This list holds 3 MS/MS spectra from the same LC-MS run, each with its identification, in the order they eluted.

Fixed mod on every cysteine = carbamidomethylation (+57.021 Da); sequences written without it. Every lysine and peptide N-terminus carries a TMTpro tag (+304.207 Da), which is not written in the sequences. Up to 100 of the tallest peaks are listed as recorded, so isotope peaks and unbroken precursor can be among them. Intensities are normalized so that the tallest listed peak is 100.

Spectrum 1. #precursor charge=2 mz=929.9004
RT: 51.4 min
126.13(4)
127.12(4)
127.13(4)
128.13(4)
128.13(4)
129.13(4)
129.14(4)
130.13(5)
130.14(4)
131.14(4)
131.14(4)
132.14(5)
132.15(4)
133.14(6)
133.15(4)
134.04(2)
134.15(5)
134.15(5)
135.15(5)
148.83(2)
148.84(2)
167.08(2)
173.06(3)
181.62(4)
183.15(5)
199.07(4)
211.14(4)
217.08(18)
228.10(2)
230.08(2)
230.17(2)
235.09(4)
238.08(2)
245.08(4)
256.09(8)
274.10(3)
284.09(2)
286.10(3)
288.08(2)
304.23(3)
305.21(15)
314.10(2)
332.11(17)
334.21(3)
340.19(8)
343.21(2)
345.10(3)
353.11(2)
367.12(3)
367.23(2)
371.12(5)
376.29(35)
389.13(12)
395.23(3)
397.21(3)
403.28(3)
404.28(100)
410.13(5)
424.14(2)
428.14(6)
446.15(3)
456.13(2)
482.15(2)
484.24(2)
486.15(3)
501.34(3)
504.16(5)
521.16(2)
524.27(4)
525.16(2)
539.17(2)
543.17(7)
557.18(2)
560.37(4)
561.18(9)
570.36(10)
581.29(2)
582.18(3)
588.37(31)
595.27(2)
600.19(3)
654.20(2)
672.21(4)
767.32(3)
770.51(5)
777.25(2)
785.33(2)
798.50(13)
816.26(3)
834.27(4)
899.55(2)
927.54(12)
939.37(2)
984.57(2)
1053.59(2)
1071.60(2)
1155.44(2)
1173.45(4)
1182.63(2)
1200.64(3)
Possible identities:
- VPSPLEGSEGDGDT[Phospho]D (confidence 99%)
Peak identities:
- tag reporter, 126.13
- tag reporter, 127.12
- tag reporter, 127.13
- tag reporter, 128.13
- tag reporter, 128.13
- tag reporter, 129.13
- tag reporter, 129.14
- tag reporter, 130.13
- tag reporter, 130.14
- tag reporter, 131.14
- tag reporter, 131.14
- tag reporter, 132.14
- tag reporter, 132.15
- tag reporter, 133.14
- tag reporter, 133.15
- tag reporter, 134.15
- tag reporter, 134.15
- tag reporter, 135.15
- internal GD, 173.06
- internal PL-CO, 183.15
- internal PL, 211.14
- y2-H3PO4, 217.08
- internal GDG, 230.08
- internal EGS-H2O, 256.09
- internal EGS, 274.10
- internal DGD, 288.08
- tag ion, 305.21
- y3-H3PO4, 332.11
- internal PLE, 340.19
- internal GDGD, 345.10
- a1, 376.29
- y4-H3PO4, 389.13
- internal PSPL, 395.23
- internal PLEG, 397.21
- b1, 404.28
- internal PLEGS, 484.24
- b2, 501.34
- y5-H3PO4, 504.16
- internal PSPLE, 524.27
- a3, 560.37
- y6-H3PO4, 561.18
- b3-H2O, 570.36
- internal PSPLEG, 581.29
- b3, 588.37
- a5, 770.51
- y8-H3PO4, 777.25
- b5, 798.50
- y9-H3PO4, 834.27
- a6, 899.55
- b6, 927.54
- b7, 984.57
- b8-H2O, 1053.59
- b8, 1071.60
- y12-H3PO4, 1173.45
- b9-H2O, 1182.63
- b9, 1200.64

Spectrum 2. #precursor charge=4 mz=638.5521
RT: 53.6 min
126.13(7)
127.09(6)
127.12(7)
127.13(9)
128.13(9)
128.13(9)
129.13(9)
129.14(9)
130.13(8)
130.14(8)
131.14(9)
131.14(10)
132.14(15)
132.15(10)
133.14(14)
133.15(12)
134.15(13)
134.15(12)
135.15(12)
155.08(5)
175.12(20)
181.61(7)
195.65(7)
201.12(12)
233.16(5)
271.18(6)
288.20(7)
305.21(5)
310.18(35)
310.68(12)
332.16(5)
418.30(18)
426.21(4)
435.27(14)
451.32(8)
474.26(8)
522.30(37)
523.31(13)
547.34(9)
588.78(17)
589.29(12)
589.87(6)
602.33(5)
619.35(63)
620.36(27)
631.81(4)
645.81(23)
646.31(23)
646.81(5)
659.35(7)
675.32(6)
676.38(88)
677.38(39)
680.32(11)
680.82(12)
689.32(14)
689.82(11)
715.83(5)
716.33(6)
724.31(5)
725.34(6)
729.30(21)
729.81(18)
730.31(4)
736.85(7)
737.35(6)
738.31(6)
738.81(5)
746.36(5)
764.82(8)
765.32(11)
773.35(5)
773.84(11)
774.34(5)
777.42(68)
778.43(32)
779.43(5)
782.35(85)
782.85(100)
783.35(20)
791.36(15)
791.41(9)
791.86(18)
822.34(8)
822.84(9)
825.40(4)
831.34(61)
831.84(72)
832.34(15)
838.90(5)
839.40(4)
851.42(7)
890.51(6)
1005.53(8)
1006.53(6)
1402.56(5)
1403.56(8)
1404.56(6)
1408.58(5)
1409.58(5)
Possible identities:
- IEEDRCS[Phospho]NSADITGPSFIR (confidence 99%)
Peak identities:
- tag reporter, 126.13
- internal GP-CO, 127.09
- tag reporter, 127.12
- tag reporter, 127.13
- tag reporter, 128.13
- tag reporter, 128.13
- tag reporter, 129.13
- tag reporter, 129.14
- tag reporter, 130.13
- tag reporter, 130.14
- tag reporter, 131.14
- tag reporter, 131.14
- tag reporter, 132.14
- tag reporter, 132.15
- tag reporter, 133.14
- tag reporter, 133.15
- tag reporter, 134.15
- tag reporter, 134.15
- tag reporter, 135.15
- internal GP, 155.08
- y1, 175.12
- y2-NH3, 271.18
- y2, 288.20
- tag ion, 305.21
- y5++, 310.18
- y5++ 13C, 310.68
- internal PSF, 332.16
- b1, 418.30
- y3, 435.27
- b5++, 474.26
- y4, 522.30
- y4 13C, 523.31
- b2, 547.34
- b7-H3PO4++, 588.78
- b7-H3PO4++ 13C, 589.29
- y5-NH3, 602.33
- y5, 619.35
- y5 13C, 620.36
- b8-H3PO4++, 645.81
- b8-H3PO4++ 13C, 646.31
- b8-H3PO4++ 13C2, 646.81
- y6-NH3, 659.35
- b3, 676.38
- b3 13C, 677.38
- b9-H3PO4++, 689.32
- b9-H3PO4++ 13C, 689.82
- b9-H2O++, 729.30
- b9-H2O++ 13C, 729.81
- b9-H2O++ 13C2, 730.31
- b9++, 738.31
- b9++ 13C, 738.81
- b10-H2O++, 764.82
- b10-H2O++ 13C, 765.32
- y7, 777.42
- y7 13C, 778.43
- y7 13C2, 779.43
- b11-H3PO4++, 782.35
- b11-H3PO4++ 13C, 782.85
- b11-H3PO4++ 13C2, 783.35
- b4, 791.41
- b11-H2O++, 822.34
- b11-NH3++, 822.84
- b11++, 831.34
- b11++ 13C, 831.84
- b11++ 13C2, 832.34
- b12-H3PO4++, 838.90
- b12-H3PO4++ 13C, 839.40
- y8, 890.51
- y9, 1005.53
- y9 13C, 1006.53

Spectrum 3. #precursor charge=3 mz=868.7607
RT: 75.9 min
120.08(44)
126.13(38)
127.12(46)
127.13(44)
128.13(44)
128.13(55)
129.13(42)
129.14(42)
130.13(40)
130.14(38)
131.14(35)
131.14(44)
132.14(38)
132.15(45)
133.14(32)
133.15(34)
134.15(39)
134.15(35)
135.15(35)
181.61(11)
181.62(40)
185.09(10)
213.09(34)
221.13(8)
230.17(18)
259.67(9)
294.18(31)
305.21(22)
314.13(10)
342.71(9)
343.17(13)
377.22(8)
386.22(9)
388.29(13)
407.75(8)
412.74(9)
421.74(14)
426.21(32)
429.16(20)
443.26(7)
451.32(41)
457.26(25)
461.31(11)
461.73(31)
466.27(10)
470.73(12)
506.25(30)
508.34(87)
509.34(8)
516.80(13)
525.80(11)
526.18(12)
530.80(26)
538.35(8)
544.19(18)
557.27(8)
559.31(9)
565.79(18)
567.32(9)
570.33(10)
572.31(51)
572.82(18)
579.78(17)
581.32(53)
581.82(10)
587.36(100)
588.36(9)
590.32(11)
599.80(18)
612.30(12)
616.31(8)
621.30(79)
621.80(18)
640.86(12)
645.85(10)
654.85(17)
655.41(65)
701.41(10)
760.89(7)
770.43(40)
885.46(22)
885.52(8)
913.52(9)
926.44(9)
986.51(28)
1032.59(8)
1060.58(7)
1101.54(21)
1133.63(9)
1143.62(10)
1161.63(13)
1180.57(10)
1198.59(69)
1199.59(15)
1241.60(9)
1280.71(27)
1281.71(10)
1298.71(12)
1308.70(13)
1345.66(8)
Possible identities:
- RGS[Phospho]PSAAFTFPDTDDFGK (confidence 99%)
Peak identities:
- imm F, 120.08
- tag reporter, 126.13
- tag reporter, 127.12
- tag reporter, 127.13
- tag reporter, 128.13
- tag reporter, 128.13
- tag reporter, 129.13
- tag reporter, 129.14
- tag reporter, 130.13
- tag reporter, 130.14
- tag reporter, 131.14
- tag reporter, 131.14
- tag reporter, 132.14
- tag reporter, 132.15
- tag reporter, 133.14
- tag reporter, 133.15
- tag reporter, 134.15
- tag reporter, 134.15
- tag reporter, 135.15
- internal PS, 185.09
- internal PD, 213.09
- b2++, 259.67
- b3-H3PO4++, 294.18
- tag ion, 305.21
- internal PDT, 314.13
- b4-H3PO4++, 342.71
- b3++, 343.17
- b5-H3PO4++, 386.22
- b6-H3PO4++, 421.74
- b5-H2O++, 426.21
- internal PDTD, 429.16
- y1, 451.32
- b7-H3PO4++, 457.26
- b1, 461.31
- b6-H2O++, 461.73
- b6++, 470.73
- b7++, 506.25
- y2, 508.34
- y2 13C, 509.34
- b8-H3PO4++, 530.80
- internal PDTDD, 544.19
- b8++, 579.78
- b9-H3PO4++, 581.32
- b9-H3PO4++ 13C, 581.82
- b3-H3PO4, 587.36
- b3-H3PO4 13C, 588.36
- y8++, 599.80
- b9-H2O++, 621.30
- b9-H2O++ 13C, 621.80
- b10-H3PO4++, 654.85
- y3, 655.41
- b12-H3PO4++, 760.89
- y4, 770.43
- y5, 885.46
- b7-H3PO4, 913.52
- b15-H3PO4++, 926.44
- y6, 986.51
- b8-H3PO4, 1060.58
- y7, 1101.54
- b9-H3PO4, 1161.63
- y8-H2O, 1180.57
- y8, 1198.59
- y8 13C, 1199.59
- b9-H2O, 1241.60
- b10-H3PO4, 1308.70
- y9, 1345.66

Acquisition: Derived from Homo sapiens. Peptides were generated by digestion with trypsin. The mass spectrometer used was Orbitrap Eclipse, with HCD as the fragmentation method.